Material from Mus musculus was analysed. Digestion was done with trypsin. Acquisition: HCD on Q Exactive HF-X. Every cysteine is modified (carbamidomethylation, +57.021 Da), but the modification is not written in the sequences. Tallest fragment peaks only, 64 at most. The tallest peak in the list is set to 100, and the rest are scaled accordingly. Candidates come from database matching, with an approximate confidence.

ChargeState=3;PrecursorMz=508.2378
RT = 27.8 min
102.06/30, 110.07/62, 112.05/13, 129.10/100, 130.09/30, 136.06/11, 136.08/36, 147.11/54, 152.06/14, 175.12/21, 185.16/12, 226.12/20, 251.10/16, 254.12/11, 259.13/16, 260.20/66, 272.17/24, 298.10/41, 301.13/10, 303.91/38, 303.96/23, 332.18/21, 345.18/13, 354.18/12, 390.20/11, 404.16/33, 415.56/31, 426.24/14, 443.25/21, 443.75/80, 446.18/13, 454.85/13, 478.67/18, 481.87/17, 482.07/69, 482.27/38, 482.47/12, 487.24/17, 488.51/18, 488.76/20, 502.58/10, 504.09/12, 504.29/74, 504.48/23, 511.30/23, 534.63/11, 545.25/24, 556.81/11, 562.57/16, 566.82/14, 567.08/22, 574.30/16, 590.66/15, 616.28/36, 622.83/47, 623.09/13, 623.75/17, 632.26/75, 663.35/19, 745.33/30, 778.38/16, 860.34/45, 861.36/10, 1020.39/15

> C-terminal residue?
K (lysine).

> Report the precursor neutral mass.
By the relation M = (m/z − 1.00728) × 3, M is 1521.692 Da.

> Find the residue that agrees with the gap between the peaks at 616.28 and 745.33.
The spacing of 129.05 matches glutamate (E), whose residue mass is 129.04.

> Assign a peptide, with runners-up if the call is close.
* CREVAEN(deam)CKDIK, 0.99

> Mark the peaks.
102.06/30 [imm E], 110.07/62 [?], 112.05/13 [?], 129.10/100 [y1-18], 130.09/30 [y1-17], 136.06/11 [?], 136.08/36 [?], 147.11/54 [y1], 152.06/14 [?], 175.12/21 [?], 185.16/12 [?], 226.12/20 [?], 251.10/16 [?], 254.12/11 [?], 259.13/16 [?], 260.20/66 [y2], 272.17/24 [?], 298.10/41 [?], 301.13/10 [?], 303.91/38 [?], 303.96/23 [?], 332.18/21 [y5^2], 345.18/13 [?], 354.18/12 [?], 390.20/11 [?], 404.16/33 [N(deam)CK internal], 415.56/31 [?], 426.24/14 [?], 443.25/21 [?], 443.75/80 [?], 446.18/13 [b3], 454.85/13 [?], 478.67/18 [?], 481.87/17 [?], 482.07/69 [?], 482.27/38 [?], 482.47/12 [?], 487.24/17 [?], 488.51/18 [?], 488.76/20 [?], 502.58/10 [?], 504.09/12 [?], 504.29/74 [?], 504.48/23 [?], 511.30/23 [?], 534.63/11 [?], 545.25/24 [b4], 556.81/11 [?], 562.57/16 [?], 566.82/14 [?], 567.08/22 [?], 574.30/16 [?], 590.66/15 [?], 616.28/36 [b5], 622.83/47 [?], 623.09/13 [?], 623.75/17 [b10-17^2], 632.26/75 [b10^2], 663.35/19 [y5], 745.33/30 [b6], 778.38/16 [y6], 860.34/45 [b7], 861.36/10 [?], 1020.39/15 [b8]

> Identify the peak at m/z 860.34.
The peak at m/z 860.34 is b7: the first 7 residues (CREVAEN), charge 1+.

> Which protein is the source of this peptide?
Isocitrate dehydrogenase [NAD] subunit alpha, mitochondrial (Idh3a, Q9D6R2), residues 215 to 226.